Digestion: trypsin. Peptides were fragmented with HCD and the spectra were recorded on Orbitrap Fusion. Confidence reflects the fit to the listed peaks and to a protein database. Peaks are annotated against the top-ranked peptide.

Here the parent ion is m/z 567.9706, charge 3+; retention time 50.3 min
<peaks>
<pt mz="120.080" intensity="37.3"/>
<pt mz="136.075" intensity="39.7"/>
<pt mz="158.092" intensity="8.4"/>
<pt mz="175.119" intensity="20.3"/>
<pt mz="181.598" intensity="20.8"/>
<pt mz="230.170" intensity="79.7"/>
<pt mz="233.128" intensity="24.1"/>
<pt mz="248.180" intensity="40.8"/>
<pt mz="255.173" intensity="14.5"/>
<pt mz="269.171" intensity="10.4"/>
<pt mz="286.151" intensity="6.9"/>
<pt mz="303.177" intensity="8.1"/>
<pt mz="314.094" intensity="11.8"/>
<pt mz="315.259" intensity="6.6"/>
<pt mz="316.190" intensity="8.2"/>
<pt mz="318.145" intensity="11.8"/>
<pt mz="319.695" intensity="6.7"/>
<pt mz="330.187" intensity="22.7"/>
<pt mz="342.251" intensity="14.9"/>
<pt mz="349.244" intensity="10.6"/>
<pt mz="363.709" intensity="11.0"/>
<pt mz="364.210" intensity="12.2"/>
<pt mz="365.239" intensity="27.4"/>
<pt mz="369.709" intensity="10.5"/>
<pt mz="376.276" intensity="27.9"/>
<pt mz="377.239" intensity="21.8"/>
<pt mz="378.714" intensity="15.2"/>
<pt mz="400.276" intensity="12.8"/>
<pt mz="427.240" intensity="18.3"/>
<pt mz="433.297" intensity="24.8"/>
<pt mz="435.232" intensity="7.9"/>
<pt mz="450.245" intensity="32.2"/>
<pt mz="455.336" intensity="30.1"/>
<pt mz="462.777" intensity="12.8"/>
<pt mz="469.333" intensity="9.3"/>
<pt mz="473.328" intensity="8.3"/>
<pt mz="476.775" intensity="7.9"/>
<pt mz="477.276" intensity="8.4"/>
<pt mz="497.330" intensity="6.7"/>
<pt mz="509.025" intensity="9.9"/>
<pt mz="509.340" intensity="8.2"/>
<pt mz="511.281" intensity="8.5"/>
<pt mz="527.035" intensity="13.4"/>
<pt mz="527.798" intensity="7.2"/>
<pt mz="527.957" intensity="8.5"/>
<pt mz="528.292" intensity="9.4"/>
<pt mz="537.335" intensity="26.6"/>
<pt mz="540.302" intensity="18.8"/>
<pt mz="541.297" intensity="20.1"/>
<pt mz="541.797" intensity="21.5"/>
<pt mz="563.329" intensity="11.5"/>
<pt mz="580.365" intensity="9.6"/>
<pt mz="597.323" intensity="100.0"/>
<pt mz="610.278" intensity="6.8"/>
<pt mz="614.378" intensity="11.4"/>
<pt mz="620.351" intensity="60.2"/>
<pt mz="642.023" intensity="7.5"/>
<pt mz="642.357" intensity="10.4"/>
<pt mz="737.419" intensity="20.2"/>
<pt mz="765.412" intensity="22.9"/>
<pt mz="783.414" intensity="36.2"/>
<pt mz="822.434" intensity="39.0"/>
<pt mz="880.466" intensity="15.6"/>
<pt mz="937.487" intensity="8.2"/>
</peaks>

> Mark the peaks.
175.119 is y1 +R | 303.177 is y3 +AG | 450.245 is y4 +F | 563.329 is y5 +I | 620.351 is y6 +G | 783.414 is y7 +Y | 880.466 is y8 +P | 937.487 is y9 +G | 377.239 is b1 +[TMT6plex]-F | 540.302 is b2 +Y | 597.323 is b3 +G | 765.412 is b5 +PA | 822.434 is b6 +G | 158.092 is y1-NH3 | 286.151 is y3-NH3 | 349.244 is a1 | 737.419 is a5 | 318.145 is internal-YGP | 120.080 is F immonium | 136.075 is Y immonium | 230.170 is cleaved tag

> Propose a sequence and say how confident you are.
[TMT6plex]-FYGPAGPYGIFAGR
Confidence: very strong, 99%
Could also be: n/a

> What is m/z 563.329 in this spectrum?
Ion: y5. m/z: 563.329. Corresponds to the last 5 residues (IFAGR), charge 1+.

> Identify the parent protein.
Membrane-associated progesterone receptor component 2 (Pgrmc2, Q5XIU9), residues 130 to 143.